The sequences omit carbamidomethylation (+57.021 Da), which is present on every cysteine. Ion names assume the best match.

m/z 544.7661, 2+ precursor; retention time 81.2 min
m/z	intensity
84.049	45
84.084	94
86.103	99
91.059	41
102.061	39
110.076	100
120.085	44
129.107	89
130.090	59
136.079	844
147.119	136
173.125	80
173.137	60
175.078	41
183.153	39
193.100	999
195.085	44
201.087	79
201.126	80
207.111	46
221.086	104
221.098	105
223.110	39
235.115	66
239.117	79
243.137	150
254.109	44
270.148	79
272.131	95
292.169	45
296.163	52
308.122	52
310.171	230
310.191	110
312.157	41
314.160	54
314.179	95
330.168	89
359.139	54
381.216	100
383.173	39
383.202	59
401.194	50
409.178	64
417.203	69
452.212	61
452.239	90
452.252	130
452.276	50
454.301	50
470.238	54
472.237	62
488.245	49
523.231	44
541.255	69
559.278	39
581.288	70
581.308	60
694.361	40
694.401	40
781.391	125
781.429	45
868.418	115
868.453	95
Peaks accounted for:
193.100	a2
308.122	b3
310.171	y2
312.157	int SLE-H2O
330.168	int SLE
381.216	y3
452.252	y4
581.288	y5
868.453	y8
Candidate: GYSSLEAAYK (very strong)
Mods: none; Theoretical neutral mass: 1087.5186 Da; Precursor error: -0.9 ppm; Backbone bonds with an ion: 6 of 9; Neutral mass: 1087.518 Da

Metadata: The sample was digested using trypsin.